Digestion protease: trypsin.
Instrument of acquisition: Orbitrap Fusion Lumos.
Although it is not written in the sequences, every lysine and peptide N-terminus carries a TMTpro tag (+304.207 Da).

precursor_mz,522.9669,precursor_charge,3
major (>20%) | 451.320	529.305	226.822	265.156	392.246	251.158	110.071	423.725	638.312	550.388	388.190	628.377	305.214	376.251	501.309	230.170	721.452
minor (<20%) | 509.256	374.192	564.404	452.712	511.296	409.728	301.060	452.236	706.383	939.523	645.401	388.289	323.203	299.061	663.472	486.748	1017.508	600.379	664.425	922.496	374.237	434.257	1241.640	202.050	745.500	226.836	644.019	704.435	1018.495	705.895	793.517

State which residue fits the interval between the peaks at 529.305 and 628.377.
Gap of 99.072 observed, consistent with residue mass 99.068 for valine (V).

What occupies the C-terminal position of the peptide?
K, lysine.

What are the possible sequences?
SHVW(+31.99)GNVK - very likely, 90%

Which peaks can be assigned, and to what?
{"y1": 451.32, "y2": 550.39, "y3": 664.43, "y4": 721.45, "y5": 939.52, "b1": 392.25, "b2": 529.31, "b2^2": 265.16, "b3": 628.38, "b4^2": 423.73, "b5^2": 452.24, "b6": 1017.51, "b6^2": 509.26, "y5-NH3": 922.50, "b2-H2O": 511.30, "a2": 501.31, "a3": 600.38, "imm(H)": 110.07, "intact tag": 305.21}

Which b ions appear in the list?
b1, b2, b3, b4, b5 and b6.

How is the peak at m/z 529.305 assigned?
m/z 529.305, ion b2, the first 2 residues (SH), charge 1+.